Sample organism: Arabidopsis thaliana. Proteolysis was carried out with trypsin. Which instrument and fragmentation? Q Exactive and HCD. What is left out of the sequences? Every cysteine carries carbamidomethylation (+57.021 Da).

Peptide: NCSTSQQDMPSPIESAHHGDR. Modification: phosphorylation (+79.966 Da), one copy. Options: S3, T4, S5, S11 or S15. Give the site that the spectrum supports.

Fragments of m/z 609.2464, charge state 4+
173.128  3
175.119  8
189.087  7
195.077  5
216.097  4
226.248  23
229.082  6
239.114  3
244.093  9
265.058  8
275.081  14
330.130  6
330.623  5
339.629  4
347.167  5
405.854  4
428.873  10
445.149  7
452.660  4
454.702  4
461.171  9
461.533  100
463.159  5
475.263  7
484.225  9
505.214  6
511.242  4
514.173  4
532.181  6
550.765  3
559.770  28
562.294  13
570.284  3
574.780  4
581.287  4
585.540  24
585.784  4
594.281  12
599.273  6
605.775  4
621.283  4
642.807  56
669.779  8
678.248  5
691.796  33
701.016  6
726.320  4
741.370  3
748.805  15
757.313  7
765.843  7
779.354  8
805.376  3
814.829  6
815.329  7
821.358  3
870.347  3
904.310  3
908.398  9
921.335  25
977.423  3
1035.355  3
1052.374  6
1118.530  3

There is a fit between y10^2 at 559.770, y7 at 779.354 and y8 at 908.398 and S11, and none between y10^2 at 559.770, y7 at 779.354 and y8 at 908.398 and S15. The site that agrees with y12^3 at 461.533, y12^2 at 691.796 and b8 at 921.335 is S11 and not S5. S11, not T4, is consistent with y12^3 at 461.533, y12^2 at 691.796 and b8 at 921.335. With the modification at S11, the peptide reads NCSTSQQDMPS(ph)PIESAHHGDR.

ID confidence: confident, 99%
Annotation: 175.12 y1 +R | 347.17 y3 +GD | 484.23 y4 +H | 621.28 y5 +H | 779.35 y7 +SA | 908.40 y8 +E | 454.70 y8^2 | 511.24 y9^2 +I | 1118.53 y10 +P | 559.77 y10^2 | 691.80 y12^2 +PS(ph) | 461.53 y12^3 | 757.31 y13^2 +M | 505.21 y13^3 | 814.83 y14^2 +D | 275.08 b2 +NC | 463.16 b4 +ST | 678.25 b6 +SQ | 921.34 b8 +QD | 1052.37 b9 +M | 550.77 y10-H2O^2 | 594.28 y11-H3PO4^2 | 642.81 y12-H3PO4^2 | 748.81 y13-NH3^2 | 765.84 y14-H3PO4^2 | 870.35 y15-NH3^2 | 445.15 b4-H2O | 532.18 b5-H2O | 904.31 b8-NH3 | 1035.36 b9-NH3 | 189.09 internal ST | 216.10 internal SQ | 244.09 internal QD | 265.06 internal PS(ph) | 815.33 y14^2 M+1